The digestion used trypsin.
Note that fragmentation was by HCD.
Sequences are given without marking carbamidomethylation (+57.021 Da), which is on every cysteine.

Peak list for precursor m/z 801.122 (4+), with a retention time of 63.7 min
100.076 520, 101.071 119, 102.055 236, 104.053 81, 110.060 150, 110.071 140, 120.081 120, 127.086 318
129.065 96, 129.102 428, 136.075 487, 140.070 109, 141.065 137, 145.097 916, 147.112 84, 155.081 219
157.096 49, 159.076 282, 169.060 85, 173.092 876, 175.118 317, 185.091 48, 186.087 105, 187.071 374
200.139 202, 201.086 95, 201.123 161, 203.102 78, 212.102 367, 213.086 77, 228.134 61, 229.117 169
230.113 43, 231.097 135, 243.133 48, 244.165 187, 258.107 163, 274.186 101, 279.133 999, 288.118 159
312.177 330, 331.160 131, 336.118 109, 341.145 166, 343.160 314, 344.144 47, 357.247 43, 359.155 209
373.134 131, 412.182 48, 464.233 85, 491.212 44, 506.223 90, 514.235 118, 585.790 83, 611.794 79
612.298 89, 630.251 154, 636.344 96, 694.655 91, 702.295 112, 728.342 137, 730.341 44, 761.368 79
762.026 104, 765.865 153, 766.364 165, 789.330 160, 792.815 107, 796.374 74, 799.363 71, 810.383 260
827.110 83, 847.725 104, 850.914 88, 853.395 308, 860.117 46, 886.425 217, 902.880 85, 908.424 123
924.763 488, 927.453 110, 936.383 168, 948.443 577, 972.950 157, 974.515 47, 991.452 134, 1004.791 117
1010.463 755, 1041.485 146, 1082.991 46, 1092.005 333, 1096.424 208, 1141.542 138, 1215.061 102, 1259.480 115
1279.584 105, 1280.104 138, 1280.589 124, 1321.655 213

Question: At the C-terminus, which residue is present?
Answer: Residue: arginine (R).

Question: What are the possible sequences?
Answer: ATGEADVEFVTHEDAVAAMSKDKNNMQHR, 99%

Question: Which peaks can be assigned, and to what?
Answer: 101.07 [Q immonium] | 102.06 [E immonium] | 104.05 [M immonium] | 110.07 [H immonium] | 120.08 [F immonium] | 141.07 [int(TG-H2O)] | 145.10 [a2] | 155.08 [b2-H2O] | 159.08 [int(TG)] | 169.06 [int(GE-H2O)] | 173.09 [b2] | 175.12 [y1] | 187.07 [int(GE)] | 201.09 [int(EA)] | 201.12 [int(VT)] | 212.10 [b3-H2O] | 229.12 [int(VE)] | 230.11 [b3] | 258.11 [int(GEA)] | 288.12 [int(TGE)] | 312.18 [y2] | 331.16 [a4] | 341.15 [b4-H2O] | 343.16 [y5 2+] | 344.14 [int(DVE)] | 359.16 [b4] | 373.13 [int(GEAD)] | 412.18 [b5-H2O] | 464.23 [y7 2+] | 491.21 [int(DVEF)] | 585.79 [y9 2+] | 694.66 [y18 3+] | 728.34 [y19 3+] | 730.34 [y12 2+] | 761.37 [y20 3+] | 765.87 [y13 2+] | 766.36 [y13 2+ isotope] | 799.36 [y6] | 810.38 [y21 3+] | 850.91 [y15 2+] | 853.40 [y22 3+] | 886.43 [y23 3+] | 908.42 [y16 2+] | 924.76 [y24 3+] | 927.45 [y7] | 948.44 [y25 3+] | 972.95 [b19 2+] | 991.45 [y26 3+] | 1010.46 [y27 3+] | 1041.49 [y18 2+] | 1082.99 [y19-H2O 2+] | 1092.01 [y19 2+] | 1141.54 [y20 2+] | 1215.06 [y21 2+] | 1279.58 [y22 2+]